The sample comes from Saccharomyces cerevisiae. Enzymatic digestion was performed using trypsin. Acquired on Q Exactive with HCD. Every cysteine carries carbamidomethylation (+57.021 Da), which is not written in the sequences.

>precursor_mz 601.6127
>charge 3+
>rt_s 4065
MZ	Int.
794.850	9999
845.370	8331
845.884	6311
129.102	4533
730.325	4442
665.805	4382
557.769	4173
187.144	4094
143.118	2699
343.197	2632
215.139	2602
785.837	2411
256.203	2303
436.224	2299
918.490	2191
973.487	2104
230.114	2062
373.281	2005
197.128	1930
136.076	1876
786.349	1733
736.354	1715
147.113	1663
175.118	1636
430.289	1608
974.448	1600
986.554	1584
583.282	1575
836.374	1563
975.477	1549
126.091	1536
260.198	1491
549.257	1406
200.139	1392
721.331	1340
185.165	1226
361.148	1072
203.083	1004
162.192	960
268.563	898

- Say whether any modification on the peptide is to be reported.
  No modifications to list.

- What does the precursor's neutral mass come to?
  Applying (m/z − 1.00728) × 3 yields 1801.816 Da.

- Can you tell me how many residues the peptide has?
  The peptide has 14 residues.

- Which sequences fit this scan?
  * ITEETDQDYYDVRR (almost certain, 99%)

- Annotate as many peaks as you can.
  immonium Y 136.076, y1 175.118, a2 187.144, b2-H2O 197.128, b2 215.139, y3 430.289, y6^2 436.224, y8-NH3^2 549.257, y8^2 557.769, y10^2 665.805, y11^2 730.325, y12-H2O^2 785.837, y12^2 794.850, y13-H2O^2 836.374, y13^2 845.370

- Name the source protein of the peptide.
  U3 small nucleolar RNA-associated protein 10 (UTP10, P42945), residues 1143 to 1156.

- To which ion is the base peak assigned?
  The ion observed at m/z 794.850 is y12^2. It represents the last 12 residues (EETDQDYYDVRR), charge 2+.

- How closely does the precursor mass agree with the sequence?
  Calculated m/z 601.6112 implies an error of +2.4 ppm.

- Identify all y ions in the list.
  y1, y3, y6, y8, y10, y11, y12 and y13.